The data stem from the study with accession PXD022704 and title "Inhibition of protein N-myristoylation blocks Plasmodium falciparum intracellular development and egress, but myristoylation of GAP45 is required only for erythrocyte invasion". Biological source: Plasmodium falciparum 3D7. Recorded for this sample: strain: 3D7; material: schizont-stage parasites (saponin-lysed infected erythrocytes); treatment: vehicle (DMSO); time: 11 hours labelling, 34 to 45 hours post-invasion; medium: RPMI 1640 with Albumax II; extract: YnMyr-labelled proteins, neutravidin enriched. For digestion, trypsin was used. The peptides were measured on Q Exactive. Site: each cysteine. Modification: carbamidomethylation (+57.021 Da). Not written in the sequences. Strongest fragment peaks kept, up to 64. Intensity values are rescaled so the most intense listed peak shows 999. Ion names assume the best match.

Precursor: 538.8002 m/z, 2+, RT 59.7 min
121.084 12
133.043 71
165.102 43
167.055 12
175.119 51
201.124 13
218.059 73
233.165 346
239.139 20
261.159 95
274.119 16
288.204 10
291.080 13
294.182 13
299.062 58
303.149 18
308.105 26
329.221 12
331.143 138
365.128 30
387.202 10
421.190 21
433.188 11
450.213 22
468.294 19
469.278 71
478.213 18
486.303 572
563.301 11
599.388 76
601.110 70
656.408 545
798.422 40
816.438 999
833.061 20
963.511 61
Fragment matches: 816.438 y7, 486.303 y4, 656.408 y6, 233.165 a2, 331.143 int. CGL, 261.159 b2, 599.388 y5, 218.059 int. CG, 133.043 C(cam) immonium, 469.278 y4-NH3, 963.511 y8, 175.119 y1, 798.422 y7-H2O, 365.128 int. FCG, 308.105 int. FC, 450.213 a4, 421.190 b3, 468.294 y4-H2O, 478.213 b4, 288.204 y2
Suggested sequence: LFCGLPTIR
Probability correct: 99%
Molecular formula: C49H81N13O12S
Calculated monoisotopic mass: 1075.5848 Da
Mass error: +0.9 ppm
Intensity explained: 90%
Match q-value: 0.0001
Precursor neutral mass: 1075.586 Da
Order taken from the database: P6-T7